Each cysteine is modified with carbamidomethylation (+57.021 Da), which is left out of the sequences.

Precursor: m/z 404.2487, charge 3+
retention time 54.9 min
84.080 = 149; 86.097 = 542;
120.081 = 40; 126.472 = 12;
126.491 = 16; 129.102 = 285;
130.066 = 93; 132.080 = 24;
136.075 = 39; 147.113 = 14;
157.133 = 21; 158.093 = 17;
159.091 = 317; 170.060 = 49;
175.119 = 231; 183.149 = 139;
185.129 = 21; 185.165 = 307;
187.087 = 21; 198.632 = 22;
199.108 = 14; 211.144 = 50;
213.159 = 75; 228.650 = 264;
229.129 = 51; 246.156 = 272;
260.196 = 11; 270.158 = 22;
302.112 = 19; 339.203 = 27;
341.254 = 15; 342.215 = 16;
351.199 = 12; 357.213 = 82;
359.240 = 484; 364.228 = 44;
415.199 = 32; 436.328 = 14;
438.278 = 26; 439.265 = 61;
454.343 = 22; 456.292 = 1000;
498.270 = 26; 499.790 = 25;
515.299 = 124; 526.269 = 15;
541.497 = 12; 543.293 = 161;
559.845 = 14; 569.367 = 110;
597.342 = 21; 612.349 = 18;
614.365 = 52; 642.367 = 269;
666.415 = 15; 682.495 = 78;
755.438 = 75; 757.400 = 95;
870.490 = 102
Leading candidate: LVKLDWPIAR (99%)
Modifications: none; Molecular formula: C58H95N15O13; Bonds covered: 8 of 9; Source protein: Vacuolar aminopeptidase 1 (SMACR_04402, A0A8S8ZKZ4); Location: 201-210; Organism: Sordaria macrospora
Ions assigned: {"456.292": "y4", "86.097": "L/I immonium", "359.240": "y3", "159.091": "W immonium", "185.165": "a2", "246.156": "y2", "642.367": "y5", "228.650": "y4++", "175.119": "y1", "543.293": "KLDW internal", "84.080": "K-NH3 immonium", "183.149": "PI-CO internal", "569.367": "b5", "870.490": "y7", "757.400": "y6", "357.213": "KLD internal", "755.438": "b6", "213.159": "b2", "439.265": "y4-NH3", "229.129": "y2-NH3", "211.144": "PI internal", "415.199": "LDW internal", "438.278": "y4-H2O", "499.790": "y8++", "454.343": "b4", "157.133": "IA-CO internal", "185.129": "IA internal", "302.112": "DW internal", "158.093": "y1-NH3", "342.215": "y3-NH3", "341.254": "b3", "436.328": "b4-H2O"}

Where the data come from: Sample source (organism): Sordaria macrospora. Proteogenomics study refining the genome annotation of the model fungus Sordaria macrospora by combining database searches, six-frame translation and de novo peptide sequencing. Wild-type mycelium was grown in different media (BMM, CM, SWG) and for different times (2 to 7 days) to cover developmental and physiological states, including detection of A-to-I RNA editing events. Sample details: strain: R19027 (wild type); genotype: wild type; genome: PRJNA391581; material: mycelium; time: 7 days; medium: BMM liquid medium; method: trypsin digestion, pH 8. The digesting enzyme was trypsin.